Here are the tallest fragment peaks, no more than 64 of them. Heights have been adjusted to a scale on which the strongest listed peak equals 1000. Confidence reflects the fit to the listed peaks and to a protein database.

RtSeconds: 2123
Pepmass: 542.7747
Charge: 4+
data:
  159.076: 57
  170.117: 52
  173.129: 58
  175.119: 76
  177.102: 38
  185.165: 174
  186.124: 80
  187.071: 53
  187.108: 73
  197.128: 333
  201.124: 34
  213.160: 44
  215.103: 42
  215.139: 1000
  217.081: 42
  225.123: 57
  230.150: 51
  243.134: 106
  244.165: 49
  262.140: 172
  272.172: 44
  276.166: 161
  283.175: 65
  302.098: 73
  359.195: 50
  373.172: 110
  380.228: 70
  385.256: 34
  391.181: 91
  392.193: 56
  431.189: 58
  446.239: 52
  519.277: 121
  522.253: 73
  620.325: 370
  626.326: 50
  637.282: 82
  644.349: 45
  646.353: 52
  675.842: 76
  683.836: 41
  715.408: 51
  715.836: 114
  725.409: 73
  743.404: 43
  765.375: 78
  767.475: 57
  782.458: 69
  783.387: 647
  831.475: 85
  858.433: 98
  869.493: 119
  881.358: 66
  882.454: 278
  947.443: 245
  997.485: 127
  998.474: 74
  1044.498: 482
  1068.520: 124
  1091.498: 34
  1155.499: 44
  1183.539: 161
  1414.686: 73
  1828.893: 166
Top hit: EIPPGKYTVDADVYTKEDK (confidence 99%)
PTMs: none; Matched intensity: 59%; Backbone bonds with an ion: 11 of 18; Species: Sordaria macrospora
Assignments: 159.076 (internal DA-CO); 173.129 (internal TV-CO); 186.124 (internal GK); 187.071 (internal DA); 187.108 (internal VD-CO); 201.124 (internal TV); 215.103 (internal VD); 215.139 (a2); 225.123 (b2-H2O); 230.150 (internal TK); 243.134 (b2); 262.140 (y2); 283.175 (internal PGK); 302.098 (internal DAD); 359.195 (internal TKE); 373.172 (y3-H2O); 380.228 (internal PPGK); 391.181 (y3); 392.193 (y6^2+); 446.239 (internal PGKY); 519.277 (y4); 522.253 (internal YTKE); 620.325 (y5); 646.353 (internal PGKYTV); 765.375 (y6-H2O); 783.387 (y6); 882.454 (y7); 997.485 (y8); 1068.520 (y9); 1183.539 (y10); 1828.893 (y16)

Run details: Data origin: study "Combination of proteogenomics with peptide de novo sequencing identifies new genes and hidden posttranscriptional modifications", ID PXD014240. The analysed material came from Sordaria macrospora. Sample conditions: strain: R19027 (wild type); genotype: wild type; genome: PRJNA391581; material: mycelium; time: 7 days; medium: BMM liquid medium; method: trypsin digestion, pH 8. For digestion, trypsin was used.